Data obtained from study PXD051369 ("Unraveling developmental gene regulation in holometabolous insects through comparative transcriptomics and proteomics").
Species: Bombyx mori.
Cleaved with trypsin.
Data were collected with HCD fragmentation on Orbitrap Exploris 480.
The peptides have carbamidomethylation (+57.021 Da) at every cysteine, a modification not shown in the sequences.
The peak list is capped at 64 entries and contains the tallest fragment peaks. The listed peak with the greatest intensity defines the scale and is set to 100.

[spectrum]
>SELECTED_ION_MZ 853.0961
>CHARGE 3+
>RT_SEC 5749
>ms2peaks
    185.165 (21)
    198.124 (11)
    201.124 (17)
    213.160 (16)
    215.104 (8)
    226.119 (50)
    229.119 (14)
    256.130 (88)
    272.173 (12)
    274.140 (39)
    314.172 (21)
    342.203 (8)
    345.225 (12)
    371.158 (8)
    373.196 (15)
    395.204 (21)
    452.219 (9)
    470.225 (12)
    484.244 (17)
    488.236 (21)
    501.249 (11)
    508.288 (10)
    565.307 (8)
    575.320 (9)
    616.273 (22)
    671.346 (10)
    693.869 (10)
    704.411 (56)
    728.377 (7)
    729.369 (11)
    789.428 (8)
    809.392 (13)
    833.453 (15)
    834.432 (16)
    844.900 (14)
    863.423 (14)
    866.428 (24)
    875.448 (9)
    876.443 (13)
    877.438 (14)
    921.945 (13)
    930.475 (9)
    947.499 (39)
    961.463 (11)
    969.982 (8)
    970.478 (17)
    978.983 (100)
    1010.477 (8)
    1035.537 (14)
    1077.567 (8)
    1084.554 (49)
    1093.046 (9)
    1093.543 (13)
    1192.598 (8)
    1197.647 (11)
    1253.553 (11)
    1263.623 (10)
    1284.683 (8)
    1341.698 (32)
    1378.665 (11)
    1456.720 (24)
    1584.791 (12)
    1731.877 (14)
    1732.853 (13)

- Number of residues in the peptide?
  Number of residues: 23.

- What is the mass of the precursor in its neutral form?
  2556.266 Da, obtained as 3 × (m/z − 1.00728).

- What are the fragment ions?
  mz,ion
185.165,int VL-CO
198.124,int PQ-CO
201.124,int SI
213.160,int VL
215.104,int VD
226.119,int PQ
229.119,int DL
256.130,b3-H2O
274.140,b3
314.172,int VVD
395.204,y3
470.225,b5-H2O
488.236,b5
501.249,int PQFQ
508.288,y4
616.273,int PQFQD
671.346,y12++
704.411,y6
833.453,y7
866.428,y15++
921.945,y16-NH3++
930.475,y8-NH3
947.499,y8
969.982,y17-H2O++
970.478,y17-NH3++
978.983,y17++
1035.537,y18++
1084.554,y9
1093.046,y19++
1093.543,y19++ M+1
1197.647,y10
1284.683,y11
1341.698,y12
1456.720,y13
1584.791,y14

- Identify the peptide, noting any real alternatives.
  SSVVDLPQFQDGSIHNEPVLGYR, 0.99

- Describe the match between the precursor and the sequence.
  The error is +2.2 ppm relative to the theoretical m/z of 853.0942.

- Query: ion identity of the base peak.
  That peak, m/z 978.983, is y17++: the last 17 residues (PQFQDGSIHNEPVLGYR), charge 2+.

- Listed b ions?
  b3 and b5.

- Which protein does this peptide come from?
  Multifunctional fusion protein (101741966, A0A8R1WLM8), residues 19 to 41.